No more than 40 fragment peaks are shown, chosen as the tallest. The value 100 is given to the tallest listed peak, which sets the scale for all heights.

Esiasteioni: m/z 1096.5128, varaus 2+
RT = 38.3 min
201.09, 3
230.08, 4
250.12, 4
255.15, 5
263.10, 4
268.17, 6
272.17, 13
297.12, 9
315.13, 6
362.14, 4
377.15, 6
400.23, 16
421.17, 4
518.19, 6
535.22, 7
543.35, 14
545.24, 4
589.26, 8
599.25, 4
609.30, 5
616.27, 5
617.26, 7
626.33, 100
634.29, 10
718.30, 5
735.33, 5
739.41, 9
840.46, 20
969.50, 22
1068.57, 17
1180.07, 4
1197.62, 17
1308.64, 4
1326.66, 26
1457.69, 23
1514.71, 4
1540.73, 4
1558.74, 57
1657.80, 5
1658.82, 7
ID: ASFDNVTMEEVETIPEGAPR
Estimated confidence: confident
Mods: none; Calculated monoisotopic mass: 2191.0103 Da; Precursor mass error: +0.3 ppm; Explained intensity: 86%; Bonds covered: 13 of 19; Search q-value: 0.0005; Protein match: CBM-cenC domain-containing protein (Cthe_3096, A3DK12); Protein positions: 170-189; Residues the ladder does not order: A1-D4, P15-E16, G17-A18, P19-R20
Interpreted peaks:
| m/z | ion |
|---|---|
| 230.08 | internal-DN |
| 255.15 | y2-NH3 |
| 263.10 | internal-FD |
| 272.17 | y2 |
| 362.14 | internal-TME |
| 377.15 | internal-FDN |
| 400.23 | y4 |
| 421.17 | b4 |
| 518.19 | b5-NH3 |
| 535.22 | b5 |
| 609.30 | y6-NH3 |
| 616.27 | b6-H2O |
| 617.26 | b6-NH3 |
| 626.33 | y6 |
| 634.29 | b6 |
| 718.30 | b7-NH3 |
| 735.33 | b7 |
| 739.41 | y7 |
| 840.46 | y8 |
| 969.50 | y9 |
| 1068.57 | y10 |
| 1197.62 | y11 |
| 1308.64 | y12-H2O |
| 1326.66 | y12 |
| 1457.69 | y13 |
| 1540.73 | y14-H2O |
| 1558.74 | y14 |
| 1657.80 | y15 |
| 1658.82 | y15 M+1 |

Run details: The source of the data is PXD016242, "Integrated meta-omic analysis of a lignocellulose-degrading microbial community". The enzyme used for digestion was trypsin. The instrument in this experiment was Q Exactive; ions were fragmented by HCD.